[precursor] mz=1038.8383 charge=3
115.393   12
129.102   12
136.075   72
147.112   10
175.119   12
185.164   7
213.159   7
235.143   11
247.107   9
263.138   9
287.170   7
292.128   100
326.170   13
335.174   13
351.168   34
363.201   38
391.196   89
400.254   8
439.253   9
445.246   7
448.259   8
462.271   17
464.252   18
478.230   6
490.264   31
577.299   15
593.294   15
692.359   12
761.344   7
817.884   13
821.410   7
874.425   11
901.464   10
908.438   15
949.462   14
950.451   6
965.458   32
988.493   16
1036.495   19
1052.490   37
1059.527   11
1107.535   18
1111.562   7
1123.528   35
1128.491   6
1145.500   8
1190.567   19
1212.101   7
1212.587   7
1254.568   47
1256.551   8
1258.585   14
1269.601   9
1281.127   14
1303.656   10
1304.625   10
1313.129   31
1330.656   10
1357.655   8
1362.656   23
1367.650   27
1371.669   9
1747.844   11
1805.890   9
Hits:
1. GAYVVSDNSSSNKPDLIIMASGSEVEIGM[Oxidation]K (prob. 0.99)
Mods: oxidation on M29; Theoretical neutral mass: 3113.4897 Da; Bonds covered: 20 of 29; Protein: transketolase (AXG93_3340s1130, A0A176VV86); Observed mass: 3113.493 Da
Ions assigned:
ion	m/z
y1-H2O	129.10
imm Y	136.08
y1	147.11
internal-YV-CO	235.14
internal-YV	263.14
y3-CH4SO	287.17
b3	292.13
internal-PDL	326.17
y3	351.17
a4	363.20
b4	391.20
y4-CH4SO	400.25
internal-PDLI	439.25
a5	462.27
y4	464.25
b5	490.26
b6	577.30
y5	593.29
y6	692.36
b15 2+	761.34
b16 2+	817.88
y7	821.41
b17 2+	874.43
y9-CH4SO	901.46
y8	908.44
y9	965.46
y10-CH4SO	988.49
y10	1052.49
y20-NH3 2+	1059.53
y21 2+	1111.56
y11	1123.53
y12-CH4SO	1190.57
y12	1254.57
y24 2+	1269.60
y25-CH4SO 2+	1281.13
y13-CH4SO	1303.66
y25 2+	1313.13
y26-CH4SO 2+	1330.66
y26 2+	1362.66
y13	1367.65
b17	1747.84
y17	1805.89

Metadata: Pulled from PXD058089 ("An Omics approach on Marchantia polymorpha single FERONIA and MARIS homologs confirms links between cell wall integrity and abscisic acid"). The sample originates from Marchantia polymorpha. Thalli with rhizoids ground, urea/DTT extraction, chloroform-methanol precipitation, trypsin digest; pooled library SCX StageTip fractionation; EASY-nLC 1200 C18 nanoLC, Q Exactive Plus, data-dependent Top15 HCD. Sample conditions: run type: fraction series; material: thallus with rhizoids; pooled conditions: Tak-1, Tak-2, Mpfer-1, Mpmri-1; extract: strong cation exchange fractionation; fraction: SCX fraction 6. The digestion used trypsin. The spectra come from Q Exactive Plus, and fragmentation was by HCD.